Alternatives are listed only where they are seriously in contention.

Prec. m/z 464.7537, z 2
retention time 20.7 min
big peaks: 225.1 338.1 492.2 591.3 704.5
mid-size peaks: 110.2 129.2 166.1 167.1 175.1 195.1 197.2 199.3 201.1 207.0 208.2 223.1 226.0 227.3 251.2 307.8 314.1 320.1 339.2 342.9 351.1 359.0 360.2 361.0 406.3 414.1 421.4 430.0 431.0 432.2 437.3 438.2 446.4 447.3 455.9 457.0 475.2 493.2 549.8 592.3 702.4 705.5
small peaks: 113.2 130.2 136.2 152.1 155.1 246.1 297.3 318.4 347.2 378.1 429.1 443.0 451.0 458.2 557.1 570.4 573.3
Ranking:
* SHLVPGYR (very strong, 99%)
Molecular formula: C42H65N13O11
Precursor mass error: +0.2 ppm
Explained intensity: 59%
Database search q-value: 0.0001
Observed mass: 927.493 Da
Fragment matches: 175.1 [y1 +R]; 492.2 [y4 +PGY]; 591.3 [y5 +V]; 704.5 [y6 +L]; 421.4 [y7^2 +H]; 225.1 [b2 +SH]; 437.3 [b4 +LV]; 475.2 [y4-NH3]; 207.0 [b2-H2O]; 197.2 [a2]; 320.1 [b3-H2O or y2-H2O]; 338.1 [y2 or b3]; 455.9 [parent-H2O^2]; 493.2 [y4+i]; 592.3 [y5+i]; 705.5 [y6+i]

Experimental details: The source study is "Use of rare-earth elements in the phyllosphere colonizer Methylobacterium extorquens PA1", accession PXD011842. The sample was prepared from Methylorubrum extorquens PA1. The sample: strain: PA1; material: bacterial cells; setting: in planta (Arabidopsis thaliana phyllosphere). The enzyme used for digestion was trypsin. MS2 spectra: HCD, acquired on Orbitrap Fusion. The fragment scans are low resolution (about ±0.5 m/z).